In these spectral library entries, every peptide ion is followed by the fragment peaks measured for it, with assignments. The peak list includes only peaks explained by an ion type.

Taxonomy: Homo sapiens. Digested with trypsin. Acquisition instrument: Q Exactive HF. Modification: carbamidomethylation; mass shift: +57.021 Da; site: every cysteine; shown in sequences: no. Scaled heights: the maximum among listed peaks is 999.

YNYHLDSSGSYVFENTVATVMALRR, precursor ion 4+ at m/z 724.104
pk 110.071 37 immonium H, pk 120.081 175 immonium F, pk 136.076 709 immonium Y, pk 175.119 114 y1, pk 249.123 46 internal-FE-CO, pk 277.117 33 internal-FE, pk 366.178 26 internal-HLD, pk 459.270 40 y8++, pk 508.804 37 y9++, pk 550.239 40 a4
pk 559.335 37 y10++, pk 578.230 33 b4, pk 616.353 275 y11++, pk 671.867 50 y12-H2O++, pk 680.873 356 y12++, pk 691.316 27 b5, pk 745.398 34 y13-H2O++, pk 745.893 47 y13-NH3++, pk 754.407 999 y13++, pk 803.941 390 y14++
pk 829.473 26 y7-NH3, pk 885.467 145 y15++, pk 900.508 47 y8-NH3, pk 928.986 31 y16++, pk 1037.441 26 b9, pk 1106.448 160 b10-H2O, pk 1124.448 48 b10, pk 1269.505 42 b11-H2O, pk 1287.508 36 b11
Certainty: 99%